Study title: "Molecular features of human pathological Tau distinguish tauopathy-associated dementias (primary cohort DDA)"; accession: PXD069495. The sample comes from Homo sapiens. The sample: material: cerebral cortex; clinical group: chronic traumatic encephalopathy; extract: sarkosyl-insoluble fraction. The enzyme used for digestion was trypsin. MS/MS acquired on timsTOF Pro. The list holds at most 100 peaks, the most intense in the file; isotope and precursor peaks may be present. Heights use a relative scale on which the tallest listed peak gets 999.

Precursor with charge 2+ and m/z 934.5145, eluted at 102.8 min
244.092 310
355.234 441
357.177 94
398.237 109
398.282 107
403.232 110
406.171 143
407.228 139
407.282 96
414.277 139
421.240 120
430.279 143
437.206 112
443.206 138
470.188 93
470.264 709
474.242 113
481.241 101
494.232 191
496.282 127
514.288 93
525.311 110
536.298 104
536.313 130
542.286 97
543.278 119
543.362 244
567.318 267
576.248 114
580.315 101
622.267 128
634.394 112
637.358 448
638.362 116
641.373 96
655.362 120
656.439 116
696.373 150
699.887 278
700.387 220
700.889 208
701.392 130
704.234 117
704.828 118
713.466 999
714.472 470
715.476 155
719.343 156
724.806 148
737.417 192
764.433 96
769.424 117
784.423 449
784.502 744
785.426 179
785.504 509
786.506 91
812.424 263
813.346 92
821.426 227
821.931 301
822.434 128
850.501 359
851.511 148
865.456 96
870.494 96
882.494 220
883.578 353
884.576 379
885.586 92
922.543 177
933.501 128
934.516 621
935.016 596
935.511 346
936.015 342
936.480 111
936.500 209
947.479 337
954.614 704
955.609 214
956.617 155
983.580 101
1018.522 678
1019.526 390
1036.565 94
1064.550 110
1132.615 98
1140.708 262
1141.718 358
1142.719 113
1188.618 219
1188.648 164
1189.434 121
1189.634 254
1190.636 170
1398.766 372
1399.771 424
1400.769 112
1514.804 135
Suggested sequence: LLQDPLGLAYFTEFLK (confidence 0.99)
Theoretical neutral mass: 1867.0131 Da
Backbone bonds with an ion: 11 of 15
Protein: Regulator of G-protein signaling 14 (RGS14, O43566)
Organism: Homo sapiens
Stretches of unproven order: E13-K16
Assignments: 536.313 = y4 | 637.358 = y5 | 784.423 = y6 | 947.479 = y7 | 1018.522 = y8 | 1188.618 = y10 | 1398.766 = y12 | 699.887 = y12++ | 821.426 = y14++ | 355.234 = b3 | 470.264 = b4 | 567.318 = b5 | 737.417 = b7 | 850.501 = b8 | 812.424 = y14-H2O++ | 934.516 = prec++ | 357.177 = internal-LQD | 638.362 = y5 M+1 | 700.387 = y12++ M+1 | 700.889 = y12++ M+2 | 701.392 = y12++ M+3 | 785.426 = y6 M+1 | 821.931 = y14++ M+1 | 822.434 = y14++ M+2 | 851.511 = b8 M+1 | 935.016 = prec++ M+1 | 935.511 = prec++ M+2 | 936.015 = prec++ M+3 | 1019.526 = y8 M+1 | 1399.771 = y12 M+1 | 1400.769 = y12 M+2